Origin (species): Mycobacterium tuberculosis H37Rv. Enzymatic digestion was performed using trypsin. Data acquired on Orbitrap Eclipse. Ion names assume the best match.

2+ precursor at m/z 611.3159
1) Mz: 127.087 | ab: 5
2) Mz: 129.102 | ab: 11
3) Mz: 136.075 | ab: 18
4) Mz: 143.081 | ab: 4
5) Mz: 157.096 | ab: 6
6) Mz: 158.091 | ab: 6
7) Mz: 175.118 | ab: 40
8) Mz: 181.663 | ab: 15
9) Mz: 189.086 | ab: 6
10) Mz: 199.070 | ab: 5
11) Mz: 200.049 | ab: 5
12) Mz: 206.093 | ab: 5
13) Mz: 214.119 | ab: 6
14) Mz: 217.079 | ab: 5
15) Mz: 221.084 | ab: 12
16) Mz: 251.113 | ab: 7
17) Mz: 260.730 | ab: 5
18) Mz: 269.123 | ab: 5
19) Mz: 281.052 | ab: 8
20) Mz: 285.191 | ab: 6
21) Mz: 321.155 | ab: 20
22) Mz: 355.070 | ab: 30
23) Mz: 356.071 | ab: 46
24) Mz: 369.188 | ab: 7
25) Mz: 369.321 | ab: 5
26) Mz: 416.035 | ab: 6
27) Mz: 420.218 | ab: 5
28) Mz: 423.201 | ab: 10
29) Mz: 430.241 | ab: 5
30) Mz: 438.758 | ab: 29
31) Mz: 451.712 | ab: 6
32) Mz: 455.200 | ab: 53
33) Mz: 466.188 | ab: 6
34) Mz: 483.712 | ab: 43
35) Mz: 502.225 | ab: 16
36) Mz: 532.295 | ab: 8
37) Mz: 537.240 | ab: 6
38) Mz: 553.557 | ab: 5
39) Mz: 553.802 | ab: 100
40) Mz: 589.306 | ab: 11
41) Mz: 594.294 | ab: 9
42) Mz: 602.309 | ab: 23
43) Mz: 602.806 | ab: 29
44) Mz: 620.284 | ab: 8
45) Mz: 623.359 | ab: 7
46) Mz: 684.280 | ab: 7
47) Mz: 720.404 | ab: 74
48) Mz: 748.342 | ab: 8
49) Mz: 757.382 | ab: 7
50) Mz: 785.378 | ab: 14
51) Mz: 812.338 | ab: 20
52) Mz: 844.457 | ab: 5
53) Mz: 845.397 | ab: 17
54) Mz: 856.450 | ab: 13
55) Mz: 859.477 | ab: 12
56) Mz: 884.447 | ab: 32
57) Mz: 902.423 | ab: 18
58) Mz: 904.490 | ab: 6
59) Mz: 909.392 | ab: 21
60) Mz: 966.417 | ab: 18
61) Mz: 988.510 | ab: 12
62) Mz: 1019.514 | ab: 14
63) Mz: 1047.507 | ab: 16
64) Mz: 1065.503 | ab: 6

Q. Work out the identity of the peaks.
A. 175.118 y(1), 623.359 y(5), 720.404 y(6), 438.758 y(7)^2+, 553.802 y(9)^2+, 217.079 b(2), 502.225 b(4), 785.378 b(7), 884.447 b(8), 1047.507 b(9), 158.091 y(1)-17, 321.155 y(2)-17, 420.218 y(3)-17, 859.477 y(7)-17, 430.241 y(7)-17^2+, 988.510 y(8)-17, 199.070 b(2)-18, 189.086 a(2), 757.382 a(7), 856.450 a(8), 1019.514 a(9), 602.309 prec-18^2+, 602.806 prec-17^2+, 136.075 imm. Y

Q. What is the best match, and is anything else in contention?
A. DTERPSVVYR (0.99)
Probable co-eluting peptide: VGVGPGAM(+15.99)C(+57.02)TTR/2 at m/z 611.29, with 157.096 b(2), 684.280 y(5), 812.338 y(7), 909.392 y(8), 966.417 y(9)